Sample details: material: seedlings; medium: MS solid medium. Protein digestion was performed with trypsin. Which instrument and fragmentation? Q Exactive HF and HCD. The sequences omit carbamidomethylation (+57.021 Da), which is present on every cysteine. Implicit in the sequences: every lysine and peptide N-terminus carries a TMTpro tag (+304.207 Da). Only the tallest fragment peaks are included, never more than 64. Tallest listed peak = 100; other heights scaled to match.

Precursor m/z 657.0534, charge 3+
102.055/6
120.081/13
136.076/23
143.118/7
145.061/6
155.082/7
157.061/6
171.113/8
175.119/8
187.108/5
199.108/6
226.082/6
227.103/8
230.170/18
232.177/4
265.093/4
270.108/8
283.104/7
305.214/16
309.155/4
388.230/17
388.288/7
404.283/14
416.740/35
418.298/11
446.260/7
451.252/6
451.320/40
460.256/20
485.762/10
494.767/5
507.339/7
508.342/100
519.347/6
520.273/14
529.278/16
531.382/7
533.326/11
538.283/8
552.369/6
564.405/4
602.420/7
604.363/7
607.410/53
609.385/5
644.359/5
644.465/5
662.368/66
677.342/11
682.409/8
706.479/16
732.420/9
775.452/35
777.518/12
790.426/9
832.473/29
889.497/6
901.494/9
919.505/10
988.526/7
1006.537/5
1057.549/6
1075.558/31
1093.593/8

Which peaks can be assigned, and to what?
451.32 = y1+; 508.34 = y2+; 607.41 = y3+; 706.48 = y4+; 777.52 = y5+; 404.28 = b1+; 533.33 = b2+; 662.37 = b3+; 775.45 = b4+; 832.47 = b5+; 919.51 = b6+; 1006.54 = b7+; 644.36 = b3-H2O+; 901.49 = b6-H2O+; 988.53 = b7-H2O+; 1075.56 = b8-H2O+; 143.12 = int(LG-CO); 145.06 = int(GS); 171.11 = int(LG); 187.11 = int(SV); 102.06 = imm E; 305.21 = tag ion

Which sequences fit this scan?
VEELGSSSVAVVGK (firm, 99%)

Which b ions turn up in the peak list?
b1, b2, b3, b4, b5, b6 and b7.

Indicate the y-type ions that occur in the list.
y1, y2, y3, y4 and y5.